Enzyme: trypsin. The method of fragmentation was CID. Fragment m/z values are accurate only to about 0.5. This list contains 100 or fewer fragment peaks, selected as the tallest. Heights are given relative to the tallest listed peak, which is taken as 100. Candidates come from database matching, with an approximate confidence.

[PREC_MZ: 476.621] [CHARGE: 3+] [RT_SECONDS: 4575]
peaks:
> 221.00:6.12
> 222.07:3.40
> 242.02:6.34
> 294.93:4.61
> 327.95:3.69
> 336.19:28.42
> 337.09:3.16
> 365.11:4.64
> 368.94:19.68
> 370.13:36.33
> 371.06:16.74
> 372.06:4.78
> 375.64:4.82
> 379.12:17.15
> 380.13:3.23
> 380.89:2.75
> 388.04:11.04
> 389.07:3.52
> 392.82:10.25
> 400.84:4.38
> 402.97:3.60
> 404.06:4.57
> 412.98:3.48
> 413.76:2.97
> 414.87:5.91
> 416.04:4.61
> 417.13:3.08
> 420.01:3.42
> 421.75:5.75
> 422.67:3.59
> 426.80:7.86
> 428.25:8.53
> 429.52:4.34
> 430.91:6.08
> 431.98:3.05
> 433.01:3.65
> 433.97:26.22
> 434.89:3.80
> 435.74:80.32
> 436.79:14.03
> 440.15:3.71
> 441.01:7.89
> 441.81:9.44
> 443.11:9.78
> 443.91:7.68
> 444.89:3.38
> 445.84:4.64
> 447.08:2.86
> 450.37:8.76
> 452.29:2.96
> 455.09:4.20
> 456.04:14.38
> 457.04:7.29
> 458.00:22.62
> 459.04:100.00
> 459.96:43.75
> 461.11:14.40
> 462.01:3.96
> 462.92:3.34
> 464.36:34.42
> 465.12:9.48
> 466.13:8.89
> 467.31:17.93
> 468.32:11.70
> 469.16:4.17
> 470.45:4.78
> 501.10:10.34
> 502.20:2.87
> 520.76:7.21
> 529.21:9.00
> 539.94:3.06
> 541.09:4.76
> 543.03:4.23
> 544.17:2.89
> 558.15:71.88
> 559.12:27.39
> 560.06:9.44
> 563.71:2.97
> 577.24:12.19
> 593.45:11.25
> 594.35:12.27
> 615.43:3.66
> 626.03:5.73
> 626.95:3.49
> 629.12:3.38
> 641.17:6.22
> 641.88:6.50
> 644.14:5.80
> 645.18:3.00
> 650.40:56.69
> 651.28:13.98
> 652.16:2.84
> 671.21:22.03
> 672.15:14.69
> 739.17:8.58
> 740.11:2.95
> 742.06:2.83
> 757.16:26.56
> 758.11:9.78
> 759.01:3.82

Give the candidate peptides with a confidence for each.
1) GALEATTLIGLLQK, probability 99%

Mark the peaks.
ion	m/z
b3	242.02
y6^2+	336.19
y3-H2O or b8-H2O^2+	370.13
b8^2+	379.12
y3	388.04
y3 isotope	389.07
y7^2+	392.82
b9^2+	435.74
y8^2+	443.11
b10^2+	464.36
y4	501.10
y4 isotope	502.20
y10^2+	529.21
b6	543.03
y5	558.15
y5 isotope	559.12
b12^2+	577.24
b7	644.14
b7 isotope	645.18
y12^2+	650.40
y6	671.21
b8	757.16
b8 isotope	758.11

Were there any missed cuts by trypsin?
Missed cleavages: none.

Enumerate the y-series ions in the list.
y3, y4, y5, y6, y7, y8, y10 and y12.

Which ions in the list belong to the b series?
b3, b6, b7, b8, b9, b10 and b12.